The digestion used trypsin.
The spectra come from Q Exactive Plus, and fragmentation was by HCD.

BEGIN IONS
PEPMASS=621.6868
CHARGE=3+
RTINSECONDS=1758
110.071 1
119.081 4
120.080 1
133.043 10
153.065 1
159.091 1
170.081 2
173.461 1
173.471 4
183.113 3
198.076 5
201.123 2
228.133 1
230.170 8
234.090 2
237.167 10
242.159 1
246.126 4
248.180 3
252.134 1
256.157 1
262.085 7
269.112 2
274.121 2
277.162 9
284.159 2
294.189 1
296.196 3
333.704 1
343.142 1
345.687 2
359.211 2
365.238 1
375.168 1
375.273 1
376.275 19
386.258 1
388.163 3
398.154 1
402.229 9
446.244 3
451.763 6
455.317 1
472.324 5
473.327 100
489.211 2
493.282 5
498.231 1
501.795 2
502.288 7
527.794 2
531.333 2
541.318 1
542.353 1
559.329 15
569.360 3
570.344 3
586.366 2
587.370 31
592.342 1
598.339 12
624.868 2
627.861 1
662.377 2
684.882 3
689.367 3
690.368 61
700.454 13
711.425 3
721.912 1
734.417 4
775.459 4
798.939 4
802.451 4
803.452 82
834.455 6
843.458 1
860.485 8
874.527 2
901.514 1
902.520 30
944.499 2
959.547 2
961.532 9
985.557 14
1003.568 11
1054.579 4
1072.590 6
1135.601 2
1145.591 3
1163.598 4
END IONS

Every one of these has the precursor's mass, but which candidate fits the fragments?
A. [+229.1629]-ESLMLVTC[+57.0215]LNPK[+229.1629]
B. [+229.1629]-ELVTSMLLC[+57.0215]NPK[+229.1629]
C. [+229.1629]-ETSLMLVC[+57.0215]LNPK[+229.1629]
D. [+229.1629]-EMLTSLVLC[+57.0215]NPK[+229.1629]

A, namely [+229.1629]-ESLMLVTC[+57.0215]LNPK[+229.1629]. The b and y ion matches total 16 for A, 8 for B, 11 for C and 9 for D.

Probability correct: 99%
Interpreted peaks:
mz,ion
473.327,y2
803.452,b5
690.368,b4
587.370,y3
902.520,b6
376.275,y1
559.329,b3
985.557,b7-H2O
700.454,y4
1003.568,b7
237.167,y2++
133.043,imm C(cam)
961.532,y6
230.170,whole tag
860.485,y5
502.288,y11+++
262.085,internal-TC[+57.0215]
246.126,internal-C[+57.0215]L-CO
775.459,a5
1163.598,b8
183.113,internal-SL-H2O
570.344,y3-NH3
1145.591,b8-H2O
388.163,internal-C[+57.0215]LN
569.360,y3-H2O
446.244,b2
1135.601,a8
201.123,internal-SL
662.377,a4
274.121,internal-C[+57.0215]L
874.527,a6
489.211,internal-TC[+57.0215]LN
531.333,a3
359.211,b1
234.090,internal-TC[+57.0215]-CO
944.499,y6-NH3
228.133,internal-LN
294.189,y3++
375.168,internal-TC[+57.0215]L
455.317,y2-H2O
843.458,y5-NH3
541.318,b3-H2O